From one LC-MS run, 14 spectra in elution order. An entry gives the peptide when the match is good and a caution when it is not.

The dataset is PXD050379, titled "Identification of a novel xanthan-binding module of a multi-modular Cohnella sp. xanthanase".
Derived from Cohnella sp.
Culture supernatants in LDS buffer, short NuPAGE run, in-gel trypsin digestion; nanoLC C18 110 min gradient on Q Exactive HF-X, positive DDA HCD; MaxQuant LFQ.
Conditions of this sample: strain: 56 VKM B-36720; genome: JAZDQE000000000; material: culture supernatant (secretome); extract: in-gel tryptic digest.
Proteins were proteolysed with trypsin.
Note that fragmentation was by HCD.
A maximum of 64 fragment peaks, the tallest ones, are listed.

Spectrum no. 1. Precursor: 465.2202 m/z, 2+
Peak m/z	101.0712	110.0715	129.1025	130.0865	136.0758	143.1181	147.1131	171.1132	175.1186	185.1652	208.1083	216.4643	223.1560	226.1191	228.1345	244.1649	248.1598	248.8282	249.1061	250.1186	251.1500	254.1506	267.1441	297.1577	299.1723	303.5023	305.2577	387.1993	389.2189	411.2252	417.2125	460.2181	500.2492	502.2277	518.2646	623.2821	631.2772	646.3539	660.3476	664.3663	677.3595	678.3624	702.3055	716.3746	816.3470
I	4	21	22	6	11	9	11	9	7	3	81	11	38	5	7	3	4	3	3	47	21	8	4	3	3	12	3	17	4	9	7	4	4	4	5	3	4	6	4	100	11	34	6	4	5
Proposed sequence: INAEDPDR (0.90)
Theoretical neutral mass: 928.4250 Da
Matched intensity: 9%
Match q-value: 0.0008
Residues the ladder does not order: P6-D7
What each peak is: y1 at 175.1186; b2 at 228.1345; b3 at 299.1723; y3 at 387.1993; y4 at 502.2277; y5 at 631.2772; y6 at 702.3055; y7 at 816.3470

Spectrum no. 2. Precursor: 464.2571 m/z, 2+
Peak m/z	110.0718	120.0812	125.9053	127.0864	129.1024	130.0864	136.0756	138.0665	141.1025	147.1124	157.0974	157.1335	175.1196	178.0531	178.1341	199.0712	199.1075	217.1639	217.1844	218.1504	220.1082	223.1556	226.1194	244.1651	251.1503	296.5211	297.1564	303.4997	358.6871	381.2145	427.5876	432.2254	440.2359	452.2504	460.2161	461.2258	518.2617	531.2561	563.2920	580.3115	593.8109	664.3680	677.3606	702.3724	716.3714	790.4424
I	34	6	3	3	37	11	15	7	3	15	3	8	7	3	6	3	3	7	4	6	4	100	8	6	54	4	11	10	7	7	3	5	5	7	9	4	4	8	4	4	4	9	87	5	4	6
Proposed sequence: HIPQAYAK (0.99)
Theoretical neutral mass: 926.4974 Da
Matched intensity: 74%
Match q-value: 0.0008
Residues the ladder does not order: none
What each peak is: imm. H at 110.0718; y1-18 at 129.1024; y1-17 at 130.0864; imm. Y at 136.0756; y1 at 147.1124; y2 at 218.1504; a2 at 223.1556; int. PQ at 226.1194; b2 at 251.1503; int. PQA at 297.1564; y3 at 381.2145; y4 at 452.2504; int. PQAY at 460.2161; int. PQAYA at 531.2561; y5 at 580.3115; y6 at 677.3606; y7 at 790.4424

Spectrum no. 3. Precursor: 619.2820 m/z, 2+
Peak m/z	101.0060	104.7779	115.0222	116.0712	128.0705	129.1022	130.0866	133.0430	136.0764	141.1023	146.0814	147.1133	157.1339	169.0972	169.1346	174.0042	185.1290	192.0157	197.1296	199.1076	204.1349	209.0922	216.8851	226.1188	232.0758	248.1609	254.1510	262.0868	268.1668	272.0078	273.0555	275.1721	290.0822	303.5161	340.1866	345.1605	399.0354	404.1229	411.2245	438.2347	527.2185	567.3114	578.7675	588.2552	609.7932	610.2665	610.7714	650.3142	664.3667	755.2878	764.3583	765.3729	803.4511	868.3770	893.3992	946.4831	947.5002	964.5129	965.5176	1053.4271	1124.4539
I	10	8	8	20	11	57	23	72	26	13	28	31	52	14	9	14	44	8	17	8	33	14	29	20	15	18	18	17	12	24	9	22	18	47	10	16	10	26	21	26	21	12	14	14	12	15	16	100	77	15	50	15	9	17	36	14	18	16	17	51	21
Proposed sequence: LAC(cam)ENPDYAGK (0.99)
Theoretical neutral mass: 1236.5445 Da
Matched intensity: 53%
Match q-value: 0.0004
Residues the ladder does not order: L1-A2, P6-D7
What each peak is: y1-18 at 129.1022; y1-17 at 130.0866; imm. C(cam) at 133.0430; imm. Y at 136.0764; y1 at 147.1133; a2 at 157.1339; b2 at 185.1290; y2 at 204.1349; int. AC(cam) at 232.0758; int. C(cam)E-28 at 262.0868; y3 at 275.1721; int. C(cam)E at 290.0822; b3 at 345.1605; int. C(cam)EN at 404.1229; y4 at 438.2347; y9^2+ at 527.2185; p-18^2+ at 610.2665; p-17^2+ at 610.7714; y6 at 650.3142; y7 at 764.3583; y8 at 893.3992; y9 at 1053.4271

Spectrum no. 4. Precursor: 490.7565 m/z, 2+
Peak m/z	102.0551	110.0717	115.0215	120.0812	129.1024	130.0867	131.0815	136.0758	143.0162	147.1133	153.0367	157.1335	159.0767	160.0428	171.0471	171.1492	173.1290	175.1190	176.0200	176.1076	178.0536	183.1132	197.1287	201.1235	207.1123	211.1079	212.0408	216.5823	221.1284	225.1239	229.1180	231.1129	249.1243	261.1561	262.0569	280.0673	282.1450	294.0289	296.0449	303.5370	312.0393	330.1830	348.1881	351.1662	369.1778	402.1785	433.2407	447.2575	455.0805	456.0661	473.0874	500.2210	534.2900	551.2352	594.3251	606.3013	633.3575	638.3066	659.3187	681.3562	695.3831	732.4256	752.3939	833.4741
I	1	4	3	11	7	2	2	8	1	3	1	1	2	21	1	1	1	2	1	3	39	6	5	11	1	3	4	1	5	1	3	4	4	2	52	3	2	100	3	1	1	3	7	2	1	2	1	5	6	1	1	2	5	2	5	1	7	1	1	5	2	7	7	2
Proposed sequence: EVASFVSNK (0.99)
Theoretical neutral mass: 979.4975 Da
Matched intensity: 19%
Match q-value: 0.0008
Residues the ladder does not order: E1-V2
What each peak is: a1 at 102.0551; imm. F at 120.0812; y1-18 at 129.1024; y1-17 at 130.0867; y1 at 147.1133; a2 at 201.1235; b2-18 at 211.1079; b2 at 229.1180; y2 at 261.1561; b3-18 at 282.1450; y3 at 348.1881; b4-18 at 369.1778; y4 at 447.2575; y5 at 594.3251; y6 at 681.3562; y7 at 752.3939

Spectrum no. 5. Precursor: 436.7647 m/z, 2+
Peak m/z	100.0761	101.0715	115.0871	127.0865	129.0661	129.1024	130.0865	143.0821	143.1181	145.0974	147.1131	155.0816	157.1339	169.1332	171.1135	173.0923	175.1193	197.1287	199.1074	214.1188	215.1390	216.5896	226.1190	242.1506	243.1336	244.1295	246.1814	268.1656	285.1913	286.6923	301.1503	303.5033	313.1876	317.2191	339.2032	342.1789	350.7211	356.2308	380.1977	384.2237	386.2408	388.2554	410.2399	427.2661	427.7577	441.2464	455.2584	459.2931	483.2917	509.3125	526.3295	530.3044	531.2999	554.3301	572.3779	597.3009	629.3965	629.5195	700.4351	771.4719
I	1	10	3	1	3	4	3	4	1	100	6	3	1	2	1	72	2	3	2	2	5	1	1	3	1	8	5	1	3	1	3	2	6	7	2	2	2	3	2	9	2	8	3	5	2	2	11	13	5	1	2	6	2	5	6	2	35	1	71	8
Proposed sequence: TAAGLAAAVK (0.99)
Theoretical neutral mass: 871.5127 Da
Matched intensity: 82%
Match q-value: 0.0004
Residues the ladder does not order: none
What each peak is: int. AG-28 at 101.0715; int. AA-28 at 115.0871; int. AG at 129.0661; y1-18 at 129.1024; y1-17 at 130.0865; int. AA at 143.0821; int. GL-28 at 143.1181; a2 at 145.0974; y1 at 147.1131; b2-18 at 155.0816; int. GL at 171.1135; b2 at 173.0923; int. AAA at 214.1188; b3-18 at 226.1190; int. AGL at 242.1506; b3 at 244.1295; y2 at 246.1814; y6^2+ at 286.6923; b4 at 301.1503; int. AAGL at 313.1876; y3 at 317.2191; y8^2+ at 350.7211; y9^2+ at 386.2408; y4 at 388.2554; p-18^2+ at 427.7577; y5 at 459.2931; y6 at 572.3779; y7 at 629.3965; y8 at 700.4351; y9 at 771.4719

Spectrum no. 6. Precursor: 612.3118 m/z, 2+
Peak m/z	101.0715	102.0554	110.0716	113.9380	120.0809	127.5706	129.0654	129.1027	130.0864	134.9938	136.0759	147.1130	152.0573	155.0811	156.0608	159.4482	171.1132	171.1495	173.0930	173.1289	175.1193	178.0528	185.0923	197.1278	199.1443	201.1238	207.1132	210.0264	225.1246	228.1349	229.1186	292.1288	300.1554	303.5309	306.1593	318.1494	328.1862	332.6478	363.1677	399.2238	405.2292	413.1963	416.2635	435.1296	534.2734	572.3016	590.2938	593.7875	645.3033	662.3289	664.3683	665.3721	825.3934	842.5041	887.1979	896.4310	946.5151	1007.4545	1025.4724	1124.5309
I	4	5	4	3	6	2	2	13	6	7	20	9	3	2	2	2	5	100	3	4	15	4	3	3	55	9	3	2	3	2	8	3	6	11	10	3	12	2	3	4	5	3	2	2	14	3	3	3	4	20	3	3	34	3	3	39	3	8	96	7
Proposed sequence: VVEAYQEVMR (0.99)
Theoretical neutral mass: 1222.6016 Da
Matched intensity: 78%
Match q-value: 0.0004
Residues the ladder does not order: none
What each peak is: imm. Q at 101.0715; imm. E at 102.0554; imm. Y at 136.0759; a2 at 171.1495; y1 at 175.1193; b2 at 199.1443; int. VE-28 at 201.1238; int. VE at 229.1186; int. YQ at 292.1288; int. VEA at 300.1554; y2 at 306.1593; b3 at 328.1862; int. AYQ at 363.1677; b4 at 399.2238; y3 at 405.2292; y6^2+ at 413.1963; y4 at 534.2734; y5-17 at 645.3033; y5 at 662.3289; y6 at 825.3934; y7 at 896.4310; y8-18 at 1007.4545; y8 at 1025.4724; y9 at 1124.5309

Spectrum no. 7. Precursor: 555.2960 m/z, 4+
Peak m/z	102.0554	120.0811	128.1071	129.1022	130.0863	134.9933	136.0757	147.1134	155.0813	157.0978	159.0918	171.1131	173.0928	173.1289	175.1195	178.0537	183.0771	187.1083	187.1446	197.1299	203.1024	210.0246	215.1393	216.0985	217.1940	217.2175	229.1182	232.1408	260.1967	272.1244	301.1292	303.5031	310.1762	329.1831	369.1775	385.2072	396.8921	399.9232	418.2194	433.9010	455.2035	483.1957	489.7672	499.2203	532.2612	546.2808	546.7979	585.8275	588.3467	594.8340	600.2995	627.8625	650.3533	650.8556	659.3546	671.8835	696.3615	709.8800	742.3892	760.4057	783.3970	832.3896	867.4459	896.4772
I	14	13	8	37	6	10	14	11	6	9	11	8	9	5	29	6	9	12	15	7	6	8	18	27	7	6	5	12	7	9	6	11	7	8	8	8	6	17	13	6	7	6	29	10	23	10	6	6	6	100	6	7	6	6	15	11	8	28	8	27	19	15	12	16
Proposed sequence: TNLGVDVTTEPLPHANRLDR (0.99)
Theoretical neutral mass: 2217.1502 Da
Matched intensity: 44%
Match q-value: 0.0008
Residues the ladder does not order: T1-N2, G4-V5, P11-L12, P13-D19
What each peak is: imm. E at 102.0554; y1 at 175.1195; b2 at 216.0985; int. GVD at 272.1244; b3 at 329.1831; b4-17 at 369.1775; int. LGVD at 385.2072; y10^3+ at 396.8921; y8^2+ at 489.7672; y10-18^2+ at 585.8275; y10^2+ at 594.8340; b6 at 600.2995; y11-18^2+ at 650.3533; y11-18^2+ 13C at 650.8556; y11^2+ at 659.3546; y12^2+ at 709.8800; y13^2+ at 760.4057; b8-17 at 783.3970; y15^2+ at 867.4459

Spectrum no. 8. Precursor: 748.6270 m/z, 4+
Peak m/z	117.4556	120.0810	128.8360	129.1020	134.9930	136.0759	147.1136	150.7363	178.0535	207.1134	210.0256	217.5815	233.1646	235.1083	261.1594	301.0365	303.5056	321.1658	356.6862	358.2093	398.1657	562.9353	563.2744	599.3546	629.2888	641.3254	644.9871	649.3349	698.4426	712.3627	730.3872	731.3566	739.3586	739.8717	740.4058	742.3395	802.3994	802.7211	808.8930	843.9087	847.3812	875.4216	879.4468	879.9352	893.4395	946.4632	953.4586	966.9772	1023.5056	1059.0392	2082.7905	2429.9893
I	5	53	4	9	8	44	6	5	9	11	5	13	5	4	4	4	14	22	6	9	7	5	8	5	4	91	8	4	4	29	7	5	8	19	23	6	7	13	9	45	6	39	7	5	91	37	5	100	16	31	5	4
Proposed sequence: KTGTSEQDVGGGRVENAVFIAYAPANDPK (0.90)
Theoretical neutral mass: 2990.4734 Da
Matched intensity: 76%
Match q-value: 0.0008
Residues the ladder does not order: K1-D8, G10-A17, P24-P28
What each peak is: imm. F at 120.0810; y1-18 at 129.1020; imm. Y at 136.0759; y1 at 147.1136; int. AY-28 at 207.1134; int. FI-28 at 233.1646; int. AY at 235.1083; int. FI at 261.1594; y6^2+ at 321.1658; y7^2+ at 356.6862; int. PAND at 398.1657; b17^3+ at 562.9353; b17^3+ 13C at 563.2744; y6 at 641.3254; b19^3+ at 644.9871; y7 at 712.3627; b17^2+ at 843.9087; b8 at 847.3812; y8 at 875.4216; b18^2+ at 893.4395; b9 at 946.4632; b19^2+ at 966.9772; b20^2+ at 1023.5056; b21^2+ at 1059.0392

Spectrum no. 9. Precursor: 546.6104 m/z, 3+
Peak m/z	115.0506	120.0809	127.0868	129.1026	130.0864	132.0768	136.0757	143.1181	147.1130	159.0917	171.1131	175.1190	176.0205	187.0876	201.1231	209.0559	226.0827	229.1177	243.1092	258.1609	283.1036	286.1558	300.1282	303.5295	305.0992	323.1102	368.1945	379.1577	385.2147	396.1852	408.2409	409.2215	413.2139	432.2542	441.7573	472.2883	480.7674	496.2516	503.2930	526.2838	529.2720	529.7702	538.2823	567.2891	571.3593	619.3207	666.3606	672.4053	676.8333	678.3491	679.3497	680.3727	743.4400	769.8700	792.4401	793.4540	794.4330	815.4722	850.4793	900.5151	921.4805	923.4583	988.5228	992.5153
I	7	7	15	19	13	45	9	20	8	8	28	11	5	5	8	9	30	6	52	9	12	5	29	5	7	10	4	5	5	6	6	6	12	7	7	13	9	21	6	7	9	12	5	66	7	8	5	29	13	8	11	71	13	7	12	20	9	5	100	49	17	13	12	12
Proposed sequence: VWDWKEQYAGSIR (0.90)
Theoretical neutral mass: 1636.7998 Da
Matched intensity: 12%
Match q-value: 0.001
Residues the ladder does not order: E6-Q7, G10-I12
What each peak is: imm. Y at 136.0757; imm. W at 159.0917; y1 at 175.1190; a2 at 258.1609; b2 at 286.1558; y10^3+ at 413.2139; y4 at 432.2542; y5 at 503.2930; y9^2+ at 526.2838; y10^2+ at 619.3207; y6 at 666.3606; y11^2+ at 676.8333; y12^2+ at 769.8700; y8 at 923.4583

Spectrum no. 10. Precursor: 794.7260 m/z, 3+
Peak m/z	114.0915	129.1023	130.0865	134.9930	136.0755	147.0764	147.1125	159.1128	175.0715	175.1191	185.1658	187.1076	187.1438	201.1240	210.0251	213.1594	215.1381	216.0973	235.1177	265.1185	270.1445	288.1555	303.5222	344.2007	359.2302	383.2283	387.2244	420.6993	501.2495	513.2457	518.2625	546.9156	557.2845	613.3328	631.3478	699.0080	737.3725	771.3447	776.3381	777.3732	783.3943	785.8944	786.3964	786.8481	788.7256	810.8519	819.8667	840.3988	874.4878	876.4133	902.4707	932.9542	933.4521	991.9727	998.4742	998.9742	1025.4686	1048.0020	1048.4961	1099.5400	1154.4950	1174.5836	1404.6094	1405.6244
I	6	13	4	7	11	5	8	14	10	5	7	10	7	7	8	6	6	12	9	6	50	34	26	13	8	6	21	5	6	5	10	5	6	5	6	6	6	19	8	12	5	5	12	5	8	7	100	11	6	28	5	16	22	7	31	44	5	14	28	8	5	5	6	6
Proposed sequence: SSLVMLLPHSYEGQGPEHSSAR (0.99)
Theoretical neutral mass: 2381.1434 Da
Matched intensity: 71%
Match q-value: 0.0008
Residues the ladder does not order: S10-E12, G13-Q14, G15-E17, H18-A21
What each peak is: imm. Y at 136.0755; a2 at 147.0764; b2 at 175.0715; y1 at 175.1191; int. LV-28 at 185.1658; int. SL at 201.1240; int. LV at 213.1594; int. PH at 235.1177; b3-18 at 270.1445; b3 at 288.1555; int. LVM at 344.2007; a4 at 359.2302; b4 at 387.2244; y8^2+ at 420.6993; y10^2+ at 513.2457; b5 at 518.2625; y5 at 557.2845; b6-18 at 613.3328; b6 at 631.3478; y19^3+ at 699.0080; y14^2+ at 771.3447; p-18^3+ at 788.7256; y15-18^2+ at 810.8519; y15^2+ at 819.8667; y8 at 840.3988; y16^2+ at 876.4133; y17^2+ at 932.9542; y17^2+ 13C at 933.4521; y18^2+ at 998.4742; y18^2+ 13C at 998.9742; y10 at 1025.4686; y19^2+ at 1048.0020; y19^2+ 13C at 1048.4961; y13 at 1404.6094; y13 13C at 1405.6244

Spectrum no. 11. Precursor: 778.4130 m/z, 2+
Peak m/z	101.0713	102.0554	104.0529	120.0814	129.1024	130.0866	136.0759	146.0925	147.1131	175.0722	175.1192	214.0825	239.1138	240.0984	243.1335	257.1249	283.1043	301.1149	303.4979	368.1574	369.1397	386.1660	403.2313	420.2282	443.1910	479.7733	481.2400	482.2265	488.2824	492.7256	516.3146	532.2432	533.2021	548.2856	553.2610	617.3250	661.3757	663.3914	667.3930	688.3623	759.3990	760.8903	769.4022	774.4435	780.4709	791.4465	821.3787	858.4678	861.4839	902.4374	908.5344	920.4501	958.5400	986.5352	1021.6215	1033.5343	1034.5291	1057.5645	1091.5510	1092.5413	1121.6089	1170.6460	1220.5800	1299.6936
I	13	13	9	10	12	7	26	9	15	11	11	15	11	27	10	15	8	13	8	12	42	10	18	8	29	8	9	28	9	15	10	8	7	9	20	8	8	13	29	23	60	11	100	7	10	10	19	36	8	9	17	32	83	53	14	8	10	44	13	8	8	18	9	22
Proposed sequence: QQELAQVAAEALER (0.99)
Theoretical neutral mass: 1554.8002 Da
Matched intensity: 51%
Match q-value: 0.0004
Residues the ladder does not order: A11-E13
What each peak is: a1 at 101.0713; imm. E at 102.0554; y1 at 175.1192; b2-18 at 239.1138; b2-17 at 240.0984; int. EL at 243.1335; b2 at 257.1249; b3-18 at 368.1574; b3-17 at 369.1397; b3 at 386.1660; b4-18 at 481.2400; b4-17 at 482.2265; y4 at 488.2824; b5-17 at 553.2610; y5 at 617.3250; y6 at 688.3623; y7 at 759.3990; p-18^2+ at 769.4022; y8 at 858.4678; y9 at 986.5352; y10 at 1057.5645; y11 at 1170.6460; y12 at 1299.6936

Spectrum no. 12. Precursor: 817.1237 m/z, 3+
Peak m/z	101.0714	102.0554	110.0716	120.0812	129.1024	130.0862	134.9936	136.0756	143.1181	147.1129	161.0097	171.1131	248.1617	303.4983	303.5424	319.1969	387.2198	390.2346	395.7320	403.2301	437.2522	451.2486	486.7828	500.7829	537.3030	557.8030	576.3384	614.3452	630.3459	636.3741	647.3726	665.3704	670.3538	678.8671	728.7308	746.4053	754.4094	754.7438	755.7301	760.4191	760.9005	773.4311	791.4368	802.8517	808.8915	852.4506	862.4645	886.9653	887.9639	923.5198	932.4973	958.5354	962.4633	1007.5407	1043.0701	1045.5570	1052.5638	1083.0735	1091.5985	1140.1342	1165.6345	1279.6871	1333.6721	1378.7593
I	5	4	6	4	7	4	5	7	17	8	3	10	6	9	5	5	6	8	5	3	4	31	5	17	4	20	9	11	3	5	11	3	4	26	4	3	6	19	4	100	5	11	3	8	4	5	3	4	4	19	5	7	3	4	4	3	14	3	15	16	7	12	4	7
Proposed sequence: AVPPATGIVHQVNLEYLASVAATK (0.99)
Theoretical neutral mass: 2448.3377 Da
Matched intensity: 51%
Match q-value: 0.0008
Residues the ladder does not order: A1-V2, A5-T6, G7-Q11, N13-L14, Y16-L17, S19-V20
What each peak is: imm. Q at 101.0714; imm. E at 102.0554; imm. H at 110.0716; y1-18 at 129.1024; y1-17 at 130.0862; imm. Y at 136.0756; a2 at 143.1181; y1 at 147.1129; b2 at 171.1131; y2 at 248.1617; y3 at 319.1969; y4 at 390.2346; b6 at 537.3030; y6 at 576.3384; y7-17 at 630.3459; y7 at 647.3726; y22^3+ at 760.4191; y9 at 923.5198; y20^2+ at 1043.0701; y10 at 1052.5638; y21^2+ at 1091.5985; y22^2+ at 1140.1342; y12 at 1279.6871; y13 at 1378.7593

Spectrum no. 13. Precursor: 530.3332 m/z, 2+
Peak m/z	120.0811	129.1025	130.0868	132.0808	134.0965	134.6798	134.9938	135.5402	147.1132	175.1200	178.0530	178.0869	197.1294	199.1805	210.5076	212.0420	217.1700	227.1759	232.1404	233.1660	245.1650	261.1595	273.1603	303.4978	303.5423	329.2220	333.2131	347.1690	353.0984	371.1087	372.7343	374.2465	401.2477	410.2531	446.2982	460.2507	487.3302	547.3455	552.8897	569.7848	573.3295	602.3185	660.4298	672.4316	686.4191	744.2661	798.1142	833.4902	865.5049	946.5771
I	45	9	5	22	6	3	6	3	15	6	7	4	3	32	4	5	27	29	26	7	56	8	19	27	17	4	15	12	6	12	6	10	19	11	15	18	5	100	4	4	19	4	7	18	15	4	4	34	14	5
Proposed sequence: ILFLIIDGR (0.50); or ILFLLIDGR (0.50)
I/L variants: identical fragment masses.
What each peak is (first sequence): imm. F at 120.0811; y1 at 175.1200; a2 at 199.1805; b2 at 227.1759; y2 at 232.1404; y3 at 347.1690; b3 at 374.2465; y4 at 460.2507; b4 at 487.3302; y5 at 573.3295; y6 at 686.4191; y7 at 833.4902; y8 at 946.5771

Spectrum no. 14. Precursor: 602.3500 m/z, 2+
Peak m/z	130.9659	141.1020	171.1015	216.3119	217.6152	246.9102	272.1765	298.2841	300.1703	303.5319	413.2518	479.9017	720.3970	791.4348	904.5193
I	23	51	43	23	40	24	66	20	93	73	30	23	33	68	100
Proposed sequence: LWLAIFDAVR (0.90)
Theoretical neutral mass: 1202.6812 Da
Matched intensity: 55%
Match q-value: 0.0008
Residues the ladder does not order: L1-W2, I5-R10
What each peak is: a2 at 272.1765; b2 at 300.1703; b3 at 413.2518; y6 at 720.3970; y7 at 791.4348; y8 at 904.5193